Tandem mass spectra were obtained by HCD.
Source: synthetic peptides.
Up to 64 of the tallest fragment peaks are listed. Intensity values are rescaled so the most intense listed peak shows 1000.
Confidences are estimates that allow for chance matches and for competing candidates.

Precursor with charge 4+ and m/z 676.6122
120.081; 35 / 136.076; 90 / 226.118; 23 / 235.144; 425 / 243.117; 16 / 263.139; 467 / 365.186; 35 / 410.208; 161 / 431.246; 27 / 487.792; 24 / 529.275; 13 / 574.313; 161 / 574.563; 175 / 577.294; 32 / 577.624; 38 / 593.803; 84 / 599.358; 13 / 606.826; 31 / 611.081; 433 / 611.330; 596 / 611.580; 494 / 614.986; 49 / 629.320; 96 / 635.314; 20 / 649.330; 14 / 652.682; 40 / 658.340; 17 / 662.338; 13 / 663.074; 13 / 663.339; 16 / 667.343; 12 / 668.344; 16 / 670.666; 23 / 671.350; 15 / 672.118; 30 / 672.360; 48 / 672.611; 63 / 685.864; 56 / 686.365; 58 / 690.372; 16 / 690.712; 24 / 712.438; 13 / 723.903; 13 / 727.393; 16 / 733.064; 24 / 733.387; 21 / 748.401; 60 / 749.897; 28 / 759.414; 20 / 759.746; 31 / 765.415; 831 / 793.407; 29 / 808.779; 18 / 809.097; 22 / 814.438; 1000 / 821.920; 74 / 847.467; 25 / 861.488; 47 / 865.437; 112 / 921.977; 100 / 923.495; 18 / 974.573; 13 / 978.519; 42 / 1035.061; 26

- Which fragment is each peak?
  120.081 is F immonium; 136.076 is Y immonium; 226.118 is internal PQ; 235.144 is a2; 263.139 is b2; 410.208 is b3; 529.275 is y13+++; 574.313 is y20++++; 574.563 is y20++++ isotope; 577.294 is y15+++; 577.624 is y15+++ isotope; 593.803 is y9++; 611.081 is y21++++; 611.330 is y21++++ isotope; 611.580 is y21++++ 2nd isotope; 614.986 is y16+++; 629.320 is y10++; 635.314 is b5; 649.330 is y5-H2O; 652.682 is y17+++; 667.343 is y5; 672.360 is prec-NH3++++; 672.611 is prec-NH3++++ isotope; 685.864 is y11++; 686.365 is y11++ isotope; 690.372 is y18+++; 690.712 is y18+++ isotope; 733.064 is y19+++; 748.401 is b6; 749.897 is y12++; 765.415 is y20+++; 793.407 is y13++; 814.438 is y21+++; 821.920 is y14++; 847.467 is y22+++; 861.488 is b7; 865.437 is y15++; 921.977 is y16++; 974.573 is b8; 978.519 is y17++; 1035.061 is y18++

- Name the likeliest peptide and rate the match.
    YVFPQIILSGSQLAPERHYEISR (confident)